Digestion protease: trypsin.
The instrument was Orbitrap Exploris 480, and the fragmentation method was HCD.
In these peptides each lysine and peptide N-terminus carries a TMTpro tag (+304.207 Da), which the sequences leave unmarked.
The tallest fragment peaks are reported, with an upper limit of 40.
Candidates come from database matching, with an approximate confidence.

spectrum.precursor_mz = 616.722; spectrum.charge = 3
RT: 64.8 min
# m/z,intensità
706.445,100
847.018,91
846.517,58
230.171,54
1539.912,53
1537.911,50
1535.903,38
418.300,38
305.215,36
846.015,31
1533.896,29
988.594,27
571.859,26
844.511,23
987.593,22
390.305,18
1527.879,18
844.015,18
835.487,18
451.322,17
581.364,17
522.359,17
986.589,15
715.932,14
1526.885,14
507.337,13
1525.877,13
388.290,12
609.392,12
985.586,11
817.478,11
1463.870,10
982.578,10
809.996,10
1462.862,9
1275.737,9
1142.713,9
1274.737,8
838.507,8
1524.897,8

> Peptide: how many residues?
8 amino acid residues.

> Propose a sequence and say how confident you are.
LYKEPSAK
Assignment confidence: 0.99

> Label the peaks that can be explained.
706.445 (y4), 418.300 (b1), 305.215 (whole tag), 571.859 (b4^2+), 390.305 (a1), 835.487 (y5), 451.322 (y1), 581.364 (b2), 522.359 (y2), 715.932 (y7^2+), 507.337 (b3^2+), 609.392 (y3), 817.478 (y5-H2O), 1142.713 (b4)

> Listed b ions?
b1, b2, b3 and b4.